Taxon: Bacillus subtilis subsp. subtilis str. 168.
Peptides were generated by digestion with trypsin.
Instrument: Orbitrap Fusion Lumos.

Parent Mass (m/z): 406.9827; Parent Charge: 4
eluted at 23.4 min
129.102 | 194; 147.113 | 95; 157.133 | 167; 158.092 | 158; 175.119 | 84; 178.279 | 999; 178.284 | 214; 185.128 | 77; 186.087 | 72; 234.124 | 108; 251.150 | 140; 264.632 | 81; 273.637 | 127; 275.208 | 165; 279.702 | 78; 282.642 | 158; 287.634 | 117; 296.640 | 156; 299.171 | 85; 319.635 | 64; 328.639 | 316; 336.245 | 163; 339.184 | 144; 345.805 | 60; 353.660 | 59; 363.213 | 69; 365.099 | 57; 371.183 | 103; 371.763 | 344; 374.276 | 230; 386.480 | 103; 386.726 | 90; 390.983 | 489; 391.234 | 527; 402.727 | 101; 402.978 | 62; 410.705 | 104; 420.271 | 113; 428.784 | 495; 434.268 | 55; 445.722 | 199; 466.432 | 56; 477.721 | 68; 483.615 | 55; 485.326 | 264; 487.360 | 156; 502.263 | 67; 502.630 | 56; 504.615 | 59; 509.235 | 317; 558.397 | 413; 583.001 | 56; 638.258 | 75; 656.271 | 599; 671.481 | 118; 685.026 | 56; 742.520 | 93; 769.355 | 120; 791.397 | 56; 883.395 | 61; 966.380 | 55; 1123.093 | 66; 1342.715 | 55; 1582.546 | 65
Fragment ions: 147.113 (y1); 275.208 (y2); 374.276 (y3); 487.360 (y4); 558.397 (y5); 279.702 (y5++); 671.481 (y6); 336.245 (y6++); 742.520 (y7); 371.763 (y7++); 428.784 (y8++); 485.326 (y9++); 504.615 (y13+++); 251.150 (b2); 509.235 (b4); 656.271 (b5); 328.639 (b5++); 769.355 (b6); 883.395 (b7); 477.721 (b8++); 129.102 (y1-H2O); 420.271 (y8-NH3++); 638.258 (b5-H2O); 319.635 (b5-H2O++); 390.983 (precursor-CH4SO++++); 402.727 (precursor-NH3++++); 157.133 (int AL-CO); 158.092 (int NA-CO); 185.128 (int AL); 186.087 (int NA); 299.171 (int INA); 391.234 (precursor-CH4SO++++ M+1); 402.978 (precursor-NH3++++ M+1)
Peptide: IHEEM[Oxidation]INALAIVKK
Confidence in the match: high
Monoisotopic mass: 1623.9018 Da | Bonds covered: 12 of 13 | Protein: Aspartate ammonia-lyase (ansB, P26899) | Protein positions: 44-57 | Protein's organism: Bacillus subtilis | Neutral mass: 1623.902 Da | Stretches of unproven order: none